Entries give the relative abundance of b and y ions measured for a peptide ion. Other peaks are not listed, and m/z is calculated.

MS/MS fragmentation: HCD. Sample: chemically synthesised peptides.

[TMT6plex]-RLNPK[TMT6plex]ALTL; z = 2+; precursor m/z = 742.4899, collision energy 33
233.150(4) y2
386.271(35) b1
499.355(6) b2
534.358(35) b5(2+)
569.877(49) b6(2+)
613.398(25) b3
626.419(100) b7(2+)
676.943(91) b8(2+)
710.451(6) b4
871.581(26) y6
985.624(8) y7
1098.708(17) y8

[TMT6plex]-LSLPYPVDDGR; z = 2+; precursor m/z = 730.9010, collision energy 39
175.119(23) y1
232.140(100) y2
343.254(36) b1
347.167(50) y3
430.286(58) b2
462.194(5) y4
543.370(50) b3
640.423(6) b4
658.315(12) y6
803.486(23) b5
821.379(4) y7
918.432(38) y8
1031.516(6) y9
1114.635(7) b8
1118.548(19) y10
1229.661(7) b9
1286.683(5) b10

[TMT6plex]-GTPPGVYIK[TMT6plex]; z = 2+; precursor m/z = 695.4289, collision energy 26
287.192(4) b1
376.276(21) y1
388.239(81) b2
489.360(6) y2
501.813(83) y7(2+)
652.423(13) y3
738.435(12) b6
751.492(3) y4
901.498(6) b7
905.566(13) y6
1002.619(100) y7
1014.582(16) b8
1103.666(3) y8

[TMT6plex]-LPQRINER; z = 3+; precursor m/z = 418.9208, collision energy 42
175.119(68) y1
304.162(8) y2
343.254(100) b1
362.737(13) b4(2+)
408.228(3) y6(2+)
418.204(21) y3
440.307(2) b2
456.754(23) y7(2+)
476.301(6) b6(2+)
531.289(23) y4
568.366(8) b3
912.501(2) y7

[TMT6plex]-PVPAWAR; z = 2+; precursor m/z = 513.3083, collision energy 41
175.119(100) y1
246.156(10) y2
300.666(2) y5(2+)
327.223(6) b1
426.291(100) b2
432.235(7) y3
503.272(4) y4
523.344(5) b3
594.381(77) b4
600.325(53) y5
699.394(8) y6
780.461(15) b5

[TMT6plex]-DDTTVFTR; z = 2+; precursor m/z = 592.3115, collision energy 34
175.119(100) y1
276.167(9) y2
345.197(30) b1
423.235(8) y3
460.224(63) b2
522.303(6) y4
561.272(15) b3
623.351(5) y5
662.319(31) b4
724.399(38) y6
761.388(45) b5
839.426(15) y7
908.456(21) b6
1009.504(11) b7

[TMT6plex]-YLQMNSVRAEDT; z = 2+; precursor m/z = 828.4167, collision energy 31
235.092(2) y2
393.234(19) b1
506.318(10) b2
611.334(10) b8(2+)
634.376(14) b3
646.853(2) b9(2+)
690.342(4) y6
711.374(12) b10(2+)
765.417(8) b4
768.888(100) b11(2+)
879.460(9) b5
891.417(6) y8
966.492(12) b6
1022.457(9) y9
1065.560(8) b7
1150.516(13) y10
1263.600(21) y11

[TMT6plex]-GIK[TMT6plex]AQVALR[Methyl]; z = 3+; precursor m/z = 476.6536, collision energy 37
189.135(100) y1
287.192(11) b1
302.219(4) y2
373.256(7) y3
379.270(12) b3(2+)
400.276(8) b2
414.789(15) b4(2+)
472.324(12) y4
478.818(77) b5(2+)
528.352(51) b6(2+)
563.871(63) b7(2+)
571.385(7) y8(2+)
620.413(15) b8(2+)
671.420(16) y6

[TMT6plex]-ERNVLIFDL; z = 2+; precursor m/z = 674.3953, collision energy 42
132.102(11) y1
247.129(18) y2
359.213(6) b1
364.716(55) b4(2+)
394.197(2) y3
421.258(100) b5(2+)
477.800(35) b6(2+)
515.314(5) b2
551.335(9) b7(2+)
608.848(29) b8(2+)
629.357(7) b3
728.425(15) b4
841.509(30) b5
954.593(9) b6
989.578(2) y8
1216.689(2) b8

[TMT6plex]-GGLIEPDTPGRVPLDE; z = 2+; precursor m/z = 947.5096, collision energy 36
148.060(1) y1
263.087(5) y2
287.192(19) b1
344.213(36) b2
376.171(3) y3
457.297(96) b3
473.224(30) y4
570.381(68) b4
572.293(5) y5
661.867(34) b11(2+)
699.424(100) b5
711.401(7) b12(2+)
728.394(2) y6
759.927(1) b13(2+)
785.415(4) y7
796.477(2) b6
816.470(4) b14(2+)
873.983(38) b15(2+)
882.468(14) y8
911.504(62) b7
983.516(56) y9
1012.551(13) b8
1098.543(2) y10
1166.625(2) b10
1195.595(28) y11
1324.638(4) y12
1437.722(2) y13

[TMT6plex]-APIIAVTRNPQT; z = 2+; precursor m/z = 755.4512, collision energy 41
248.124(3) y2
301.207(100) b1
345.177(20) y3
398.260(13) b2
459.220(5) y4
500.283(1) y9(2+)
511.344(35) b3
526.345(14) b8(2+)
583.366(6) b9(2+)
615.321(9) y5
624.428(37) b4
695.465(50) b5
695.922(4) b11(2+)
716.369(9) y6
794.534(22) b6
815.437(11) y7
886.474(27) y8
895.581(9) b7
999.558(27) y9
1051.682(3) b8
1112.642(10) y10
1209.695(86) y11

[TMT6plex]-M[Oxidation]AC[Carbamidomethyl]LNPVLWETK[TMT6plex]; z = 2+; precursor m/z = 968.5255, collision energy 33
376.276(64) y1
377.206(39) b1
448.243(17) b2
477.323(100) y2
551.329(1) y7(2+)
606.366(63) y3
608.273(25) b3
721.357(21) b4
792.445(84) y4
835.400(62) b5
905.529(55) y5
932.453(5) b6
1004.598(6) y6
1031.521(14) b7
1101.651(77) y7
1144.606(14) b8
1215.693(24) y8
1328.778(10) y9
1330.685(3) b9
1459.728(3) b10
1488.808(6) y10
1559.845(8) y11